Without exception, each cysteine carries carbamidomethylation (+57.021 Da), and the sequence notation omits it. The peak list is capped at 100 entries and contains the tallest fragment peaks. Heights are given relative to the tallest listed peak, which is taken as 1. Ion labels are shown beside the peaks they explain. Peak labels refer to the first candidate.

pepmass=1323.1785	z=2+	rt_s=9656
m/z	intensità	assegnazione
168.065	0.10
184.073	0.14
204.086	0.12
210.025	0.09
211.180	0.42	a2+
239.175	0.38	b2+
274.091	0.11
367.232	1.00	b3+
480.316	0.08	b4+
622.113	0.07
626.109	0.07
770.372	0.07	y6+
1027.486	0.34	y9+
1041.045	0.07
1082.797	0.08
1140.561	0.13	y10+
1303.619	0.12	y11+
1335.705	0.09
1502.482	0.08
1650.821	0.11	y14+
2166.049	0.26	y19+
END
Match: [+26.0157]-LVQLPTTTDSFLYLGAEYMSTIR
Confidence in the match: uncertain, 40%
Runners-up: none found
Measured neutral mass: 2644.342 Da

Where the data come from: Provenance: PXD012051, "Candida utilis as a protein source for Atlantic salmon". The sample derives from Salmo salar. Experimental condition: material: blood plasma. Protease used: trypsin. These spectra were measured on Q Exactive.